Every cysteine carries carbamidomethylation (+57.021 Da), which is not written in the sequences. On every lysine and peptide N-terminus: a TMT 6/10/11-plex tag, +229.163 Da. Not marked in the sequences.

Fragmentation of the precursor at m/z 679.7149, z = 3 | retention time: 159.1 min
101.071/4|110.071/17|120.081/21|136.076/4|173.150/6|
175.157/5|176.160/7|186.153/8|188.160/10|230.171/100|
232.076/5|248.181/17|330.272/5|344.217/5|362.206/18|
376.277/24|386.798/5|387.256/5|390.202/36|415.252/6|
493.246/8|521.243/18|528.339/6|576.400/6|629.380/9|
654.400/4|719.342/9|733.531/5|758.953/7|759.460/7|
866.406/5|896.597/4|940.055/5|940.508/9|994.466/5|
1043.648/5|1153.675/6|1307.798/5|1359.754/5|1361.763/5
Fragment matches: 376.277 is y1, 733.531 is y2, 896.597 is y3, 1043.648 is y4, 758.953 is y8^2, 390.202 is b1, 521.243 is b2, 719.342 is b4, 866.406 is b5, 994.466 is b6, 362.206 is a1, 493.246 is a2, 101.071 is Imm-Q, 120.081 is Imm-F, 136.076 is Imm-Y, 230.171 is whole tag, 759.460 is y8^2 M+1
Peptide call: CMPTFQFYKK (99%)
PTMs: only the fixed ones; Formula: C87[13C]12H152N17[15N]3O21S2; Calculated monoisotopic mass: 2036.1196 Da; Error: +1.6 ppm; Matched intensity: 63%; Backbone bonds with an ion: 8 of 9; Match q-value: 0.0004; Protein: Thioredoxin (Txn, P10639); Taxon: Mus musculus; Neutral mass: 2036.123 Da

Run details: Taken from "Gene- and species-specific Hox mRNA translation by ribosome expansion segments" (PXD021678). The sample is from Mus musculus. Conditions of this sample: strain: C3H/10T1/2; material: cell lysate; extract: 4xS1m aptamer RNA pulldown, RNase A eluate. Cleavage enzyme: trypsin. Tandem mass spectra were obtained on LTQ Orbitrap Elite by means of HCD fragmentation.